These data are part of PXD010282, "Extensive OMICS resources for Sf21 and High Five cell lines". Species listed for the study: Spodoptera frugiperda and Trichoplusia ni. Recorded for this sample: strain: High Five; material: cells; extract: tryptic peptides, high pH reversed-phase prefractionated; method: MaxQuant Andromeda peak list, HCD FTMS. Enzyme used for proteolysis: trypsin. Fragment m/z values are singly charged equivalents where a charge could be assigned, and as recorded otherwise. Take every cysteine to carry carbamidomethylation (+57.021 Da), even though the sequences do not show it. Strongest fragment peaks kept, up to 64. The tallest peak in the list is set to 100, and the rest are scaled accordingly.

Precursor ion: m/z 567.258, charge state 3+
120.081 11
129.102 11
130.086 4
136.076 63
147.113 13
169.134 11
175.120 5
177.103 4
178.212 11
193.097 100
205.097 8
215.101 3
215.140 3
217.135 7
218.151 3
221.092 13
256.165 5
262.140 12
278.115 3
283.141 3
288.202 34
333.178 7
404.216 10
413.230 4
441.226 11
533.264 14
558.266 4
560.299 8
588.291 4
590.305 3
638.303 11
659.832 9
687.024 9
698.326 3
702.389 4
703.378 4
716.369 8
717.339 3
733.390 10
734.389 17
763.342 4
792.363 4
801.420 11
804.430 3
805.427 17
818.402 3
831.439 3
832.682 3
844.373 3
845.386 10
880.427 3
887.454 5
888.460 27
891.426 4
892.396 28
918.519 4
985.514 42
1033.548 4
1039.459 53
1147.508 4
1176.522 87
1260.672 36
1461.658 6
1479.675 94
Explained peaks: immonium F = 120.081; y_1-H2O = 129.102; y_1-NH3 = 130.086; immonium Y = 136.076; y_1 = 147.113; int. GF-CO = 177.103; a_2 = 193.097; int. GF = 205.097; b_2 = 221.092; y_2 = 262.140; b_3 = 278.115; y_3 = 333.178; y_4 = 404.216; int. GFVH = 441.226; y_5 = 533.264; y_11^2 = 638.303; y_7 = 763.342; y_8 = 892.396; y_9 = 1039.459; y_10 = 1176.522; y_13-H2O = 1461.658; y_13 = 1479.675
Best match: GYGFVHFETEEAAN(deam)K (0.99)
Modifications: deamidation on N14; Formula: C77H106N18O26; Calculated monoisotopic mass: 1698.7526 Da; Bonds covered: 12 of 14; Measured neutral mass: 1698.752 Da